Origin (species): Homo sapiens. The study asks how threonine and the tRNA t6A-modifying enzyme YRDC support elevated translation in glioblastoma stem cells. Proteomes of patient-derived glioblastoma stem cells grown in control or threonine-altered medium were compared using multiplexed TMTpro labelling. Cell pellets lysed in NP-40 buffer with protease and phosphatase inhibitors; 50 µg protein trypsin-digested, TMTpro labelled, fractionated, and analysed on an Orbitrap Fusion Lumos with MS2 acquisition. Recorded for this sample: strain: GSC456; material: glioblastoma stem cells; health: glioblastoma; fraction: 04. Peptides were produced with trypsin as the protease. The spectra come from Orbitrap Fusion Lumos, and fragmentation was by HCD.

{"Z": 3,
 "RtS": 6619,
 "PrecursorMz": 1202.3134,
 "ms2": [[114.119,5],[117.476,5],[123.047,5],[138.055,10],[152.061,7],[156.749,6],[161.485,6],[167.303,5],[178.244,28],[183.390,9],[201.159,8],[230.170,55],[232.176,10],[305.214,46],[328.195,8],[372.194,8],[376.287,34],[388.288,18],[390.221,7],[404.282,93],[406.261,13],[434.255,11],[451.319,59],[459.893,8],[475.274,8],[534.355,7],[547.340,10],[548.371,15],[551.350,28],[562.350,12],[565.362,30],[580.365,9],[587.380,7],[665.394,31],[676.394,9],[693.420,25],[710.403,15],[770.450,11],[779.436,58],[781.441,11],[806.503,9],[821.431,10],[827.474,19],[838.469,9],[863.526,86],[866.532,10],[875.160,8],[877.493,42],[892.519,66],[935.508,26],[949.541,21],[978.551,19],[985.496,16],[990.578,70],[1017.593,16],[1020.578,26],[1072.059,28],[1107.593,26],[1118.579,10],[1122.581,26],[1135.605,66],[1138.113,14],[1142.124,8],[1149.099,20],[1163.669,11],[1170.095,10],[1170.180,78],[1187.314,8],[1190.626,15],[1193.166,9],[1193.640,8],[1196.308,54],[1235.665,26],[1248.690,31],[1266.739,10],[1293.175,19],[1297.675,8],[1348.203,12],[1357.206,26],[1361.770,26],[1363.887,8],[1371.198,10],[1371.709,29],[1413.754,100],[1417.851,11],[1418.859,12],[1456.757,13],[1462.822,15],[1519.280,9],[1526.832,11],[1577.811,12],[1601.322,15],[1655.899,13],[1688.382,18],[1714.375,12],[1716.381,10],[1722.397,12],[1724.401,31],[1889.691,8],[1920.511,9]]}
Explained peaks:
mz,ion
1413.754,y21^2+
404.282,b1
863.526,y5
892.519,b5
1135.605,b8
451.319,y1
779.436,b4
1196.308,precursor-18^3+
305.214,whole tag
376.287,a1
1248.690,b9
665.394,b3
565.362,y2
1371.709,b20^2+
1072.059,y14^2+
551.350,b2
1357.206,y20^2+
935.508,y11^2+
1020.578,b7
1122.581,y15^2+
1361.770,b10
1235.665,y17^2+
1107.593,y7
693.420,y3
949.541,b6
1293.175,y18^2+
827.474,y9^2+
978.551,y6
1601.322,y24^2+
1462.822,b11
1456.757,b22^2+
1348.203,y20-18^2+
1577.811,b24^2+
562.350,int(K[TMTpro]E)
770.450,y8^2+
1118.579,b8-17
806.503,y4
1519.280,y23-17^2+
676.394,y3-17
534.355,int(K[TMTpro]E-28)
Match: [TMTpro]-VFNNIGADLLTGSESENK[TMTpro]EDGLQNK[TMTpro]
Confidence: 99%
Modifications: a TMTpro tag on the N-terminus, a TMTpro tag on K18 and a TMTpro tag on K25
Elemental formula: C137[13C]21H257N35[15N]6O53
Explained intensity: 60%
Protein: SCY1-like protein 2 (SCYL2, Q6P3W7)
Protein positions: 648-672
Stretches of unproven order: G12-E14, S15-E16